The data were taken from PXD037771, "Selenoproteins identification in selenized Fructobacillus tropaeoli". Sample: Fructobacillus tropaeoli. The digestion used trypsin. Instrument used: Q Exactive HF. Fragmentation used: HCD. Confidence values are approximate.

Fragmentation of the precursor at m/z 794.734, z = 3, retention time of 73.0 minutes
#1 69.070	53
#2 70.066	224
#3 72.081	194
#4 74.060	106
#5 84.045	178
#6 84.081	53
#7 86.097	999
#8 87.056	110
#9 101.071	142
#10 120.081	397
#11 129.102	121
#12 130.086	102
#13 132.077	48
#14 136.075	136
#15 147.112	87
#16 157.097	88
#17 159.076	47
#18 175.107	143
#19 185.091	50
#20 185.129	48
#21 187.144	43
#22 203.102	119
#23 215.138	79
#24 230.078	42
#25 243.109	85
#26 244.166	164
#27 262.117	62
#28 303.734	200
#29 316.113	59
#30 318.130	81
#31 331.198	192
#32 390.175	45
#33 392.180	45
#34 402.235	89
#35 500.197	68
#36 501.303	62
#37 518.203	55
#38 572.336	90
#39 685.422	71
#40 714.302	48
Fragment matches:
mz,ion
147.112,y1 +K
74.060,y1++
244.166,y2 +P
331.198,y3 +S
402.235,y4 +A
501.303,y5 +V
572.336,y6 +A
685.422,y7 +L
203.102,b2 +TT
318.130,b3 +D
518.203,b5 +AE
129.102,y1-H2O
130.086,y1-NH3
157.097,y3-H2O++
185.091,b2-H2O
500.197,b5-H2O
175.107,a2
159.076,int AS
185.129,int IA
243.109,int NQ
262.117,int FN
316.113,int DAE
390.175,int FNQ
392.180,int IDY
70.066,immonium P
72.081,immonium V
84.045,immonium E-H2O
84.081,immonium K-NH3
86.097,immonium L/I
87.056,immonium N
101.071,immonium Q
120.081,immonium F
136.075,immonium Y
Likeliest peptide: TTDAEIDYFNQIASQLAVASPK, probability 90%
Molecular formula: C105H164N26O37
Monoisotopic mass: 2381.1751 Da
Bonds covered: 10 of 21
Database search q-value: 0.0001
Protein match: Rqc2 homolog RqcH (rqcH, A0ABN9YR85)
Position in protein: 391-412
Protein's organism: Fructobacillus tropaeoli
Observed mass: 2381.180 Da
Residues whose order the peaks leave open: A4-E5, I6-Q15